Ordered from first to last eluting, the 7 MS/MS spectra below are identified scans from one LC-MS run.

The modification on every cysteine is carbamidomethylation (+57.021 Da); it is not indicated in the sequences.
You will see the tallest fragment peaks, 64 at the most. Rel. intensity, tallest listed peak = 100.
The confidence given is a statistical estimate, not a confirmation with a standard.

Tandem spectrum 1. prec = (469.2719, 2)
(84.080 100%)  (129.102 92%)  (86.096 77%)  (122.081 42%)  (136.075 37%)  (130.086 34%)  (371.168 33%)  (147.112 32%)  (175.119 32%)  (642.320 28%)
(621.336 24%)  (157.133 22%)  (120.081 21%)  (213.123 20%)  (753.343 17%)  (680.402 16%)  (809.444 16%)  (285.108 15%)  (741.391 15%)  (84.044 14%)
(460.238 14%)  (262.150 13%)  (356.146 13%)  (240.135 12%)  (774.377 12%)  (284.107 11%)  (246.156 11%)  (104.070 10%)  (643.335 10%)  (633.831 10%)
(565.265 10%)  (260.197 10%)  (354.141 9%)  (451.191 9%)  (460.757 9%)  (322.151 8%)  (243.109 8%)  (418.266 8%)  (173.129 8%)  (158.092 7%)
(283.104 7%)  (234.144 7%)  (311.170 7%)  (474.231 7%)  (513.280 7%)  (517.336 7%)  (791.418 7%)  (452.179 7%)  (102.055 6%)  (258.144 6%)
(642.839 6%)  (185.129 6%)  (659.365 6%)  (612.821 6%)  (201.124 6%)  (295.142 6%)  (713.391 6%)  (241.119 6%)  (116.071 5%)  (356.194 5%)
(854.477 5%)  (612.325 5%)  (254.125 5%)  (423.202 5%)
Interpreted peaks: 147.112 -> y1 +K; 260.197 -> y2 +L; 418.266 -> y4 +SA; 517.336 -> y5 +V; 680.402 -> y6 +Y; 809.444 -> y7 +E; 258.144 -> b2 +KE; 791.418 -> b7; 129.102 -> y1-18; 130.086 -> y1-17; 201.124 -> y4-17^2; 240.135 -> b2-18; 241.119 -> b2-17; 460.757 -> parent-17^2; 84.044 -> immonium E-18; 84.080 -> immonium K-17; 86.096 -> immonium L/I; 102.055 -> immonium E; 136.075 -> immonium Y
Peptide call: KEYVSALK (99%)

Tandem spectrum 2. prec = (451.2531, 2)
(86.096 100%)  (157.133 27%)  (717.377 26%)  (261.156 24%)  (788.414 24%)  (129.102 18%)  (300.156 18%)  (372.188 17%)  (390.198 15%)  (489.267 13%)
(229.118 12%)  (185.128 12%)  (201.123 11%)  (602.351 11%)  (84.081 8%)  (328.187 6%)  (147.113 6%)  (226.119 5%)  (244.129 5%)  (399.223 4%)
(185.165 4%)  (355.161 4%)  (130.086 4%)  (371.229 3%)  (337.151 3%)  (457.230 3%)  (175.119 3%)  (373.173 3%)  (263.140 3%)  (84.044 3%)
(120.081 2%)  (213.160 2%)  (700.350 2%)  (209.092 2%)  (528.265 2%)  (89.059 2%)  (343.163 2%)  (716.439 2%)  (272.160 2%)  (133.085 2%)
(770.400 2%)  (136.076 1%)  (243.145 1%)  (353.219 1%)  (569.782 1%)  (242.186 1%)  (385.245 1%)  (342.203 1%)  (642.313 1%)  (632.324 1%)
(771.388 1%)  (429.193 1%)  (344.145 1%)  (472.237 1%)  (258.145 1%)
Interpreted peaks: 147.113 -> y1 +K; 261.156 -> y2 +N; 390.198 -> y3 +E; 489.267 -> y4 +V; 602.351 -> y5 +L; 717.377 -> y6 +D; 788.414 -> y7 +A; 185.128 -> b2 +IA; 300.156 -> b3 +D; 129.102 -> y1-18; 130.086 -> y1-17; 243.145 -> y2-18; 244.129 -> y2-17; 372.188 -> y3-18; 373.173 -> y3-17; 472.237 -> y4-17; 700.350 -> y6-17; 770.400 -> y7-18; 771.388 -> y7-17; 157.133 -> a2; 272.160 -> a3; 185.165 -> int LV-28; 201.123 -> int DL-28; 213.160 -> int LV; 229.118 -> int DL; 328.187 -> int DLV; 342.203 -> int LVE; 343.163 -> int VEN; 399.223 -> int ADLV; 457.230 -> int DLVE; 84.044 -> immonium E-18; 84.081 -> immonium K-17; 86.096 -> immonium L/I
Peptide call: IADLVENK (99%)

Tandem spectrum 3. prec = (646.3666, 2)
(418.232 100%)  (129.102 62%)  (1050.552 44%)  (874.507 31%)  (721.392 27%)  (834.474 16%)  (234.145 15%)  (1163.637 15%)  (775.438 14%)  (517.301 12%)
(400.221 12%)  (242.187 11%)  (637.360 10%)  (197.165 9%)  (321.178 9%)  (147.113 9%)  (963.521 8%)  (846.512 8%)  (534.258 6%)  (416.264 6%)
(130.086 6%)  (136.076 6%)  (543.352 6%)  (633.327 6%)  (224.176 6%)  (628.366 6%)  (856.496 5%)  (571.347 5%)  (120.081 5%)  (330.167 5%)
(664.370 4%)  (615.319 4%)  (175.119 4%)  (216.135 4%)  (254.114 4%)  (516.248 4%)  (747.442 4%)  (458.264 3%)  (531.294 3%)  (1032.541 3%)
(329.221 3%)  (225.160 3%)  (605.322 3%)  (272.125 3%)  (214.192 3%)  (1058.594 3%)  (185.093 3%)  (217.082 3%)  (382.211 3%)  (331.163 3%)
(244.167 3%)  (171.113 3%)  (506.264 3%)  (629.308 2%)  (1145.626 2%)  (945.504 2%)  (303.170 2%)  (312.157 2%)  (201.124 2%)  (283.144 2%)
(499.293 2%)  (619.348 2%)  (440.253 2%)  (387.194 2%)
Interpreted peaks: 147.113 -> y1 +K; 234.145 -> y2 +S; 321.178 -> y3 +S; 418.232 -> y4 +P; 517.301 -> y5 +V; 664.370 -> y6 +F; 721.392 -> y7 +G; 834.474 -> y8 +L; 963.521 -> y9 +E; 1050.552 -> y10 +S; 1163.637 -> y11 +L; 242.187 -> b2 +KL; 329.221 -> b3 +S; 458.264 -> b4 +E; 571.347 -> b5 +L; 628.366 -> b6 +G; 775.438 -> b7 +F; 874.507 -> b8 +V; 1058.594 -> b10 +PS; 1145.626 -> b11 +S; 129.102 -> y1-18; 130.086 -> y1-17; 216.135 -> y2-18; 303.170 -> y3-18; 400.221 -> y4-18; 499.293 -> y5-18; 945.504 -> y9-18; 1032.541 -> y10-18; 224.176 -> b2-18; 225.160 -> b2-17; 440.253 -> b4-18; 856.496 -> b8-18; 214.192 -> a2; 543.352 -> a5; 747.442 -> a7; 846.512 -> a8; 637.360 -> parent-18^2; 171.113 -> int LG; 185.093 -> int PS; 201.124 -> int LS; 217.082 -> int SE; 254.114 -> int PSS-18; 272.125 -> int PSS; 312.157 -> int LSE-18; 330.167 -> int LSE; 120.081 -> immonium F
Peptide call: KLSELGFVPSSK (99%)

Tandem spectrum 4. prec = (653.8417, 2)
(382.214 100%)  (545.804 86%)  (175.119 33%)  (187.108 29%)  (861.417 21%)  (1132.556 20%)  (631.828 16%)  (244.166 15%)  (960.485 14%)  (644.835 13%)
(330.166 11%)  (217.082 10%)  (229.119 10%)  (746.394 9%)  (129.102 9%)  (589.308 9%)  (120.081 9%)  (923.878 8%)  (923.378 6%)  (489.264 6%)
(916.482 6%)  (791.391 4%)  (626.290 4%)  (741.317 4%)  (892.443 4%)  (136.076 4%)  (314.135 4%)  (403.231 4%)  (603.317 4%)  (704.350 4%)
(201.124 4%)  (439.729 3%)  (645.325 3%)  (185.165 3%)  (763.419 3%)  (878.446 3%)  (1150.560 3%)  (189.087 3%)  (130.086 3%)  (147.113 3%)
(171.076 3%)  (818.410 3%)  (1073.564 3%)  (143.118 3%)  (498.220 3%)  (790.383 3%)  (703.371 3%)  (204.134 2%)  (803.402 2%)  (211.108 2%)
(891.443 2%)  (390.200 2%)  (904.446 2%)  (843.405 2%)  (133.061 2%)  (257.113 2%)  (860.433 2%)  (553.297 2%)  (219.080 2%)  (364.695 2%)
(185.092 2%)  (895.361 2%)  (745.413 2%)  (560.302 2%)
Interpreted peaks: 175.119 -> y1 +R; 403.231 -> y3 +LD; 763.419 -> y6 +GFR; 382.214 -> y6^2; 878.446 -> y7 +D; 439.729 -> y7^2; 489.264 -> y8^2 +V; 545.804 -> y9^2 +I; 603.317 -> y10^2 +D; 217.082 -> b2 +TD; 330.166 -> b3 +I; 904.446 -> b8; 1132.556 -> b10 +LD; 745.413 -> y6-18; 746.394 -> y6-17; 860.433 -> y7-18; 861.417 -> y7-17; 960.485 -> y8-17; 1073.564 -> y9-17; 189.087 -> a2; 644.835 -> parent-18^2; 645.325 -> parent-17^2; 201.124 -> int DI-28; 229.119 -> int DI; 120.081 -> immonium F
Peptide call: TDIVDGFRLDR (99%)

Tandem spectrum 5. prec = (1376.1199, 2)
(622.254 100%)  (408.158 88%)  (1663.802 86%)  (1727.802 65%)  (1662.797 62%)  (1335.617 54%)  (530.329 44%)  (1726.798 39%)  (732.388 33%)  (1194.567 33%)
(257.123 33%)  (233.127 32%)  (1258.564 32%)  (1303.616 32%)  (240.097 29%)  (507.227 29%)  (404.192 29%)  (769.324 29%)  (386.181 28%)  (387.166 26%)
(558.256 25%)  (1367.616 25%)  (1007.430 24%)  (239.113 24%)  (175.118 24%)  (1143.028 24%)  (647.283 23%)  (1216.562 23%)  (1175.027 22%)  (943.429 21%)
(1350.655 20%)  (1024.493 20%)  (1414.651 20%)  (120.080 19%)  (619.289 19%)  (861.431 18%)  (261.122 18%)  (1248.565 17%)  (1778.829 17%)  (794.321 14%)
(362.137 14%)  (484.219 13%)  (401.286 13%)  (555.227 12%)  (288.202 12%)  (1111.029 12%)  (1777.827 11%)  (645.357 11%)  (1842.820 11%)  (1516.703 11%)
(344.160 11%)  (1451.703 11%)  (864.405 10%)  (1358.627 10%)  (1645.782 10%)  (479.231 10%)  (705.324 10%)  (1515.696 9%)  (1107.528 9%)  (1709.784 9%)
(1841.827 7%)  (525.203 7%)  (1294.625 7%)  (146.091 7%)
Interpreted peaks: 175.118 -> y1 +R; 288.202 -> y2 +I; 401.286 -> y3 +I; 530.329 -> y4 +E; 645.357 -> y5 +D; 732.388 -> y6 +S; 861.431 -> y7 +E; 1024.493 -> y8 +Y; 1258.564 -> y10 +SM[+15.9949]; 1414.651 -> y12 +GV; 1515.696 -> y13 +T; 1726.798 -> y15 +PN; 1841.827 -> y16 +D; 257.123 -> b2 +QQ; 404.192 -> b3 +F; 1107.528 -> y9-64; 1194.567 -> y10-64; 1350.655 -> y12-64; 1451.703 -> y13-64; 1662.797 -> y15-64; 1709.784 -> y15-17; 1777.827 -> y16-64; 239.113 -> b2-18; 240.097 -> b2-17; 386.181 -> b3-18; 387.166 -> b3-17; 484.219 -> b4-17; 647.283 -> b5-17; 794.321 -> b6-17; 1007.430 -> b8-18; 1516.703 -> b14-64; 1367.616 -> parent-17^2; 362.137 -> int M[+15.9949]VD; 408.158 -> int PYM[+15.9949]; 507.227 -> int PYM[+15.9949]V; 525.203 -> int YM[+15.9949]VD; 555.227 -> int FPYM[+15.9949]; 622.254 -> int PYM[+15.9949]VD; 120.080 -> immonium F; 1663.802 -> y15-64 M+1; 1727.802 -> y15 M+1; 1778.829 -> y16-64 M+1; 1842.820 -> y16 M+1
Peptide call: QQFPYM[+15.9949]VDPNTGVSM[+15.9949]YESDEIIR (99%)

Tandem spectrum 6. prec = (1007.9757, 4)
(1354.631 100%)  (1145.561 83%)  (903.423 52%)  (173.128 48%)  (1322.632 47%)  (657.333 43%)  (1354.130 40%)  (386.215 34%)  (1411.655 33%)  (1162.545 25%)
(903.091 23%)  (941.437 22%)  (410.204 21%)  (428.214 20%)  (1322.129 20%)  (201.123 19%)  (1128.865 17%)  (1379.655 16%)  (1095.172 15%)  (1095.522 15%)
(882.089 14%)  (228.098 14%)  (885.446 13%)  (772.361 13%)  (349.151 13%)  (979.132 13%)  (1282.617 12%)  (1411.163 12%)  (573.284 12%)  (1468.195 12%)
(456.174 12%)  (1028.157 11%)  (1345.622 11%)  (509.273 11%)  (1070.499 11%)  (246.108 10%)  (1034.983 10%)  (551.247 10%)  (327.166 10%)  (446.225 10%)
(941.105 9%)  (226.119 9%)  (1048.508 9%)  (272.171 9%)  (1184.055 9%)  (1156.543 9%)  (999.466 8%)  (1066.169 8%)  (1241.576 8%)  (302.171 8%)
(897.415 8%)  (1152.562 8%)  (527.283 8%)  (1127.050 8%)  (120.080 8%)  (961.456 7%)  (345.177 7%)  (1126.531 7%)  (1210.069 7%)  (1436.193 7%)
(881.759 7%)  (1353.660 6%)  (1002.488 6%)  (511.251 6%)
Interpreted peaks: 272.171 -> y2 +PR; 386.215 -> y3 +N; 657.333 -> y6 +GVD; 772.361 -> y7 +D; 885.446 -> y8 +L; 1048.508 -> y9 +Y; 1145.561 -> y10 +P; 573.284 -> y10^2; 1282.617 -> y11 +H; 428.214 -> y11^3; 1353.660 -> y12 +A; 1184.055 -> y20^2; 1241.576 -> y21^2 +D; 1354.130 -> y23^2 +PQ; 903.091 -> y23^3; 1411.163 -> y24^2 +N; 941.105 -> y24^3; 201.123 -> b2 +SL; 302.171 -> b3 +T; 446.225 -> b5 +GS; 1095.522 -> b11; 1322.129 -> y23-64^2; 1345.622 -> y23-17^2; 527.283 -> b6-18; 173.128 -> a2; 226.119 -> int PQ; 228.098 -> int TGS-18; 246.108 -> int TGS; 345.177 -> int TGSV; 349.151 -> int SNF; 456.174 -> int PQDD; 120.080 -> immonium F; 903.423 -> y23^3 M+1; 941.437 -> y24^3 M+1; 1322.632 -> y23-64^2 M+1; 1354.631 -> y23^2 M+1; 1411.655 -> y24^2 M+1
Peptide call: SLTGSVTTSNFLNPQDDLAFKM[+15.9949]EYAHPYLDGVDNPR (99%)

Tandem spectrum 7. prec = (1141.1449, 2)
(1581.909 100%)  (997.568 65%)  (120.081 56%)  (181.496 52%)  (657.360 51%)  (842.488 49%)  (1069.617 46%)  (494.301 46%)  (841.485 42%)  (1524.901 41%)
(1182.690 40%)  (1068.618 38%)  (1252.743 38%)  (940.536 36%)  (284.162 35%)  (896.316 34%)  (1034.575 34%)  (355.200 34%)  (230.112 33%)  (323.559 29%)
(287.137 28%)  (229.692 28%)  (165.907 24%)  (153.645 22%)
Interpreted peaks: 494.301 -> y4; 657.360 -> y5 +Y; 841.485 -> y7 +AL; 940.536 -> y8 +V; 997.568 -> y9 +G; 1068.618 -> y10 +A; 1252.743 -> y12 +AI; 284.162 -> b3-18; 287.137 -> int QTG; 120.081 -> immonium F; 1069.617 -> y10 M+1
Peptide call: ISTQTGIGTGIAIAGVALYSFIK (90%)

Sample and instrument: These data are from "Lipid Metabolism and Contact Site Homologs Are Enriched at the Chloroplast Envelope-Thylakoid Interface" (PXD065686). The sample material stems from Lathyrus oleraceus. Sample conditions: material: chloroplast membrane fraction; extract: sucrose gradient membrane fraction, in-gel tryptic digest. Digestion protease: trypsin. Instrument | Orbitrap Eclipse.